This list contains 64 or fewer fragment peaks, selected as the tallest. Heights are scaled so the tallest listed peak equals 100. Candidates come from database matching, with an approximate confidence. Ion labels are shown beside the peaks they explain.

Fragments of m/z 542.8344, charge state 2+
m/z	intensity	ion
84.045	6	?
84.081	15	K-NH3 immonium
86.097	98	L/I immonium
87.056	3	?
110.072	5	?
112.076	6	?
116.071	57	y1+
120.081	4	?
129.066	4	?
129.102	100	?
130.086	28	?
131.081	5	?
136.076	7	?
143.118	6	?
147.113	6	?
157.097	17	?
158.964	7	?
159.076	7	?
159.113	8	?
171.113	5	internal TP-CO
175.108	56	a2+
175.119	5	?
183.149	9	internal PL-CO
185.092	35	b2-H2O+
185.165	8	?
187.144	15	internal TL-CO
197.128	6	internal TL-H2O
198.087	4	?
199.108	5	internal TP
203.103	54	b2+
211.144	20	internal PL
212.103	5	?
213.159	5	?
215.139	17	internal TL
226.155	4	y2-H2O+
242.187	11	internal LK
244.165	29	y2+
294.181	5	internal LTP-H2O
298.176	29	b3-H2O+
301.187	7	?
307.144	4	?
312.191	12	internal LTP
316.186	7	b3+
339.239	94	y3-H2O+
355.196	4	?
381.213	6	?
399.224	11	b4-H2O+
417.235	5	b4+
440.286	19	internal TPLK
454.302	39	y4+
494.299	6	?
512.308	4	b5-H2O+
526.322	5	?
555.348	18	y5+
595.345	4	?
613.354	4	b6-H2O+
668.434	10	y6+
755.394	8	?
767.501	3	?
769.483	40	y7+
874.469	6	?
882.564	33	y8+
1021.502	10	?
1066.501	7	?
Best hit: TTLTLTPLKP, probability 0.99
Modifications: none | Calculated monoisotopic mass: 1083.6540 Da | Share of listed intensity explained: 71% | Cleavages seen: 7 of 9 | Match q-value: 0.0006 | Source protein: Uncharacterized protein (NVIE_016740, A0A060HS03) | Location: 904-913 | Species: Nitrososphaera viennensis | Termini: one end was not made by the enzyme | Order not fixed by the main ion series: P7-L8

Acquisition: Derived from Nitrososphaera viennensis EN76. Conditions of this sample: strain: EN76; material: membrane fraction; medium: freshwater medium with ammonium chloride and pyruvate; setting: continuous bioreactor culture; extract: n-dodecyl-beta-D-maltoside solubilised membrane proteins, gel bands. The proteins were cleaved with trypsin. The measurements were made on Q Exactive HF. Note that fragments of known charge are reported as if singly charged.